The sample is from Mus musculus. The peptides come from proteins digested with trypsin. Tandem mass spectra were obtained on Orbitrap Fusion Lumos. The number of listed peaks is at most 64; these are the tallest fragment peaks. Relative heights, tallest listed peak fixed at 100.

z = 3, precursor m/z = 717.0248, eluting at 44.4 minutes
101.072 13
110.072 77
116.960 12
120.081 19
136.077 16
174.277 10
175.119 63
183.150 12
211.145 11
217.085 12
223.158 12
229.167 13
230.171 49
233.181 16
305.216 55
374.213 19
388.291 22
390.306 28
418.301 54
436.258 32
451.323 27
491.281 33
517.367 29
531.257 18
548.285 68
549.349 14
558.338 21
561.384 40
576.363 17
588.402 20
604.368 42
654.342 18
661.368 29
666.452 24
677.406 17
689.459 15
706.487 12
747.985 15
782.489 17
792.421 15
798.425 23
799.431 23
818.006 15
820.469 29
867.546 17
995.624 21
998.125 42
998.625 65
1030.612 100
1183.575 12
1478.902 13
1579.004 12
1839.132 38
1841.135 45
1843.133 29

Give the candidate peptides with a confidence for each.
* (tmtpro)-MLQDDEDTVHLPFER [99%]

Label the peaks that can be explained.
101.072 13 Imm-Q
110.072 77 Imm-H
116.960 12 none
120.081 19 Imm-F
136.077 16 none
174.277 10 none
175.119 63 y1
183.150 12 none
211.145 11 none
217.085 12 none
223.158 12 none
229.167 13 none
230.171 49 none
233.181 16 none
305.216 55 whole tag
374.213 19 none
388.291 22 none
390.306 28 none
418.301 54 none
436.258 32 b1
451.323 27 none
491.281 33 none
517.367 29 none
531.257 18 y4-NH3
548.285 68 y4
549.349 14 b2
558.338 21 none
561.384 40 none
576.363 17 none
588.402 20 none
604.368 42 none
654.342 18 none
661.368 29 y5
666.452 24 none
677.406 17 b3
689.459 15 none
706.487 12 none
747.985 15 none
782.489 17 none
792.421 15 b4
798.425 23 y6
799.431 23 y6+i
818.006 15 none
820.469 29 none
867.546 17 none
995.624 21 none
998.125 42 none
998.625 65 none
1030.612 100 none
1183.575 12 none
1478.902 13 none
1579.004 12 none
1839.132 38 none
1841.135 45 none
1843.133 29 none

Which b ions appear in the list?
b1, b2, b3 and b4.

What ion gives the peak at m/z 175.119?
It is y1 at m/z 175.119: the last residue (R), charge 1+.

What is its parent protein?
Sodium bicarbonate cotransporter 3 (Slc4a7, Q8BTY2), residues 944 to 958.